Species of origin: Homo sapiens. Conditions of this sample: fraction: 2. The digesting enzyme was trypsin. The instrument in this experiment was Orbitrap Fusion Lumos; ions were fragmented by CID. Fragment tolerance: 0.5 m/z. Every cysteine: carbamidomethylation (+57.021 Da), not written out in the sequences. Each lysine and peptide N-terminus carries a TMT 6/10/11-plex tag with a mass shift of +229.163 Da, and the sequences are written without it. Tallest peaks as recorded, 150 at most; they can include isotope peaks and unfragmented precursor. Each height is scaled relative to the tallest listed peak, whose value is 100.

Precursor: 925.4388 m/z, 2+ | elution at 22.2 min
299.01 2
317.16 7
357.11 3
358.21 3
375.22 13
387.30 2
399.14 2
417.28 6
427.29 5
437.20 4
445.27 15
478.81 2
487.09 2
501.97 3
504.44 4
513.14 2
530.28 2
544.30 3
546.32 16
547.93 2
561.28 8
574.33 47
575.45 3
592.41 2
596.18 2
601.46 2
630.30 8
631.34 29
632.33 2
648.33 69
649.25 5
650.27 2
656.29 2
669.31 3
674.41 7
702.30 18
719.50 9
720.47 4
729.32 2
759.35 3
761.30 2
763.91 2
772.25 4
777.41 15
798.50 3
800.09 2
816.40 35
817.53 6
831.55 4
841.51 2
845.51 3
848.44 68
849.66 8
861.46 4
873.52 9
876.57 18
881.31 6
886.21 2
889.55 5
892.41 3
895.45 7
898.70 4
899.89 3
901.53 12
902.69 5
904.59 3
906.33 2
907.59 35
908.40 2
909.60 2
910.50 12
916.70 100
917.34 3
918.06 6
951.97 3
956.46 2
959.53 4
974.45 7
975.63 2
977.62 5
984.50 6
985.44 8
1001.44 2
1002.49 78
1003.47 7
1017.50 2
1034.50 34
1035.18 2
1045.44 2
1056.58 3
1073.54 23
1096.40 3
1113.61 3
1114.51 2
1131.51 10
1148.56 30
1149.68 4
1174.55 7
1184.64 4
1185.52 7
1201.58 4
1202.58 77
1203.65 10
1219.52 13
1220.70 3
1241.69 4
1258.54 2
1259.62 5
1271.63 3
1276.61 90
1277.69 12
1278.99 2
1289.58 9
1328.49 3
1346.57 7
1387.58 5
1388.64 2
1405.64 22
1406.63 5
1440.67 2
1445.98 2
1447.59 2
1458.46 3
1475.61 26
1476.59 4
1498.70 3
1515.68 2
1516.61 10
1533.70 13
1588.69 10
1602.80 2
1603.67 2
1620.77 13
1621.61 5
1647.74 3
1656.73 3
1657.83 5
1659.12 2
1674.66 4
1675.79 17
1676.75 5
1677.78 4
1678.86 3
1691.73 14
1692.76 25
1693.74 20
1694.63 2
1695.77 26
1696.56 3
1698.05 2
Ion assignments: 375.22 [y3 +LSR]; 504.44 [y4 +E]; 561.28 [y5 +G]; 648.33 [y6 +S]; 777.41 [y7 +E]; 848.44 [y8 +A]; 1034.50 [y10 +GE]; 1148.56 [y11 +N]; 1219.52 [y12 +A]; 1276.61 [y13 +G]; 1405.64 [y14 +E]; 1533.70 [y15 +Q]; 317.16 [b1 +S]; 445.27 [b2 +Q]; 574.33 [b3 +E]; 631.34 [b4 +G]; 702.30 [b5 +A]; 816.40 [b6 +N]; 873.52 [b7 +G]; 1002.49 [b8 +E]; 1073.54 [b9 +A]; 1202.58 [b10 +E]; 1289.58 [b11 +S]; 1346.57 [b12 +G]; 1475.61 [b13 +E]; 1588.69 [b14 +L]; 1675.79 [b15 +S]; 358.21 [y3-NH3]; 544.30 [y5-NH3]; 759.35 [y7-H2O]; 959.53 [y9-H2O]; 1017.50 [y10-NH3]; 1131.51 [y11-NH3]; 1201.58 [y12-H2O]; 1258.54 [y13-H2O]; 1259.62 [y13-NH3]; 1387.58 [y14-H2O]; 1515.68 [y15-H2O]; 1516.61 [y15-NH3]; 427.29 [b2-H2O]; 798.50 [b6-H2O]; 984.50 [b8-H2O]; 985.44 [b8-NH3]; 1056.58 [b9-NH3]; 1184.64 [b10-H2O]; 1185.52 [b10-NH3]; 1271.63 [b11-H2O]; 1657.83 [b15-H2O]; 417.28 [a2]; 546.32 [a3]; 674.41 [a5]; 845.51 [a7]; 1174.55 [a10]; 916.70 [p-H2O++]; 575.45 [b3 13C]; 632.33 [b4 13C]; 649.25 [y6 13C]; 817.53 [b6 13C]; 1003.47 [b8 13C]; 1149.68 [y11 13C]; 1203.65 [b10 13C]; 1220.70 [y12 13C]; 1277.69 [y13 13C]; 1406.63 [y14 13C]; 1476.59 [b13 13C]; 1676.75 [b15 13C]
Proposed peptide: SQEGANGEAESGELSR (very high)
Modified residues: only the fixed ones | Elemental formula: C70[13C]4H121N22[15N]O32 | Precursor mass error: -1.2 ppm | Species: Homo sapiens | Residues the ladder does not order: none